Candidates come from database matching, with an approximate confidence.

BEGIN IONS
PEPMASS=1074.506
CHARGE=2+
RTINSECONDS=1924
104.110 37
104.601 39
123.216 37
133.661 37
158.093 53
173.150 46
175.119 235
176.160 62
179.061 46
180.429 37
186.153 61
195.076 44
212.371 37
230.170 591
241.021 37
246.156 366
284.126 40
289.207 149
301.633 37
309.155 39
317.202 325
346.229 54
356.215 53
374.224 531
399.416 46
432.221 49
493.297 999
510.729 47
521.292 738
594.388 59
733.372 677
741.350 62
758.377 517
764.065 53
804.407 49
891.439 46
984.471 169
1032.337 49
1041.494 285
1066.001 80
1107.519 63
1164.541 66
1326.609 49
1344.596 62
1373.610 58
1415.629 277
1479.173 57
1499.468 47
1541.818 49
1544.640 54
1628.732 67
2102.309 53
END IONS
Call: (tmt)-SGFPDASSEGPEPTQGEAR [very high]
PTMs: a TMT 6/10/11-plex tag on the N-terminus; Calculated monoisotopic mass: 2146.9970 Da; Explained intensity: 84%; Cleavages seen: 12 of 18; Source protein: Caveolae-associated protein 1 (Cavin1, O54724); Location: 14-32; Precursor neutral mass: 2146.997 Da; Termini: one end was not made by the enzyme
Fragment assignments: 158.093: y(1)-NH3; 175.119: y(1); 230.170: tag ion; 246.156: y(2); 284.126: internal-PDA; 289.207: a(1); 317.202: b(1); 346.229: a(2); 356.215: b(2)-H2O; 374.224: b(2); 432.221: y(4); 493.297: a(3); 521.292: b(3); 733.372: b(5); 741.350: y(7)-NH3; 758.377: y(7); 804.407: b(6); 891.439: b(7); 984.471: y(9); 1041.494: y(10); 1066.001: prec-NH3^2; 1107.519: b(9); 1164.541: b(10); 1326.609: y(13)-H2O; 1344.596: y(13); 1415.629: y(14)

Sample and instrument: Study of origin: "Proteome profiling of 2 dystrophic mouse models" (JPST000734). The sample under study is from Mus musculus. Proteolytic enzyme: trypsin. The measurements used Q Exactive as the mass spectrometer and HCD for fragmentation.